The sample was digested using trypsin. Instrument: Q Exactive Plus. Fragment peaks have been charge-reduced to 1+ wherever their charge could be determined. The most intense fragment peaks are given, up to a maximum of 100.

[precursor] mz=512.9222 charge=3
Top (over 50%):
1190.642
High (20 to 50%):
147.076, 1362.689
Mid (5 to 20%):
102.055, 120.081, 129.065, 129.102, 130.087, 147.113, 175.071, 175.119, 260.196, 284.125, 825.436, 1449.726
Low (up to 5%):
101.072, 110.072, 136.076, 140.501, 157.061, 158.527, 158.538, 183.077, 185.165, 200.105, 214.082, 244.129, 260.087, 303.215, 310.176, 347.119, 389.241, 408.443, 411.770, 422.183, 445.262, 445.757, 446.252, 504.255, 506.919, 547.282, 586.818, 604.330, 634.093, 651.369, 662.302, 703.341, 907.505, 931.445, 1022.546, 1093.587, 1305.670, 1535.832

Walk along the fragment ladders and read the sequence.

Precursor m/z = 512.9222, charge = 3+, neutral mass = 1535.745 Da.

Beginning at water plus a proton (19.018), read the y ions from the C-terminus:
y1 147.113: +128.095 = K
y2 260.196: +113.083 = L/I
y3 389.241: +129.045 = E
y5 651.369: +262.128 = a gap (could be V + Y, in either order)
y? 1022.546: +371.177 = an unread stretch
y? 1093.587: +71.041 = A
y? 1190.642: +97.055 = P
y? 1305.670: +115.028 = D
y? 1362.689: +57.019 = G
y? 1449.726: +87.037 = S
From the last y ion up to MH+: 87.03 = S

b-ion ladder, read starting at the N-terminus, from a single proton (1.007):
b2 175.071: +174.064 = a mass that would fit S + S
b4 347.119: +172.048 = a gap (could be D + G, in either order)

These steps get as far as SSGDPA[371.177 Da][262.128 Da]ELK, leaving the gaps open. Leu and Ile weigh the same, so both are written L.

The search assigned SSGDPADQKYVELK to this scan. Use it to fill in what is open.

371.177 = DQK (calculated 371.180)
262.128 = YV (calculated 262.132)
Its calculated mass is 1535.747 Da, and the precursor gives 1535.745.

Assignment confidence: almost certain
Annotation:
m/z 1190.642: y10
m/z 1362.689: y12
m/z 147.076: a2
m/z 175.071: b2
m/z 1449.726: y13
m/z 129.102: y1-H2O
m/z 102.055: immonium E
m/z 147.113: y1
m/z 260.196: y2
m/z 284.125: int(DPA)
m/z 130.087: y1-NH3
m/z 1022.546: y8
m/z 214.082: b3-H2O
m/z 445.262: y7-H2O++
m/z 1305.670: y11
m/z 445.757: y7-NH3++
m/z 157.061: b2-H2O
m/z 136.076: immonium Y
m/z 260.087: int(SGD)
m/z 586.818: y10-H2O++
m/z 651.369: y5
m/z 1093.587: y9
m/z 389.241: y3
m/z 703.341: int(PADQKY)
m/z 506.919: precursor-H2O+++
m/z 101.072: immonium Q
m/z 347.119: b4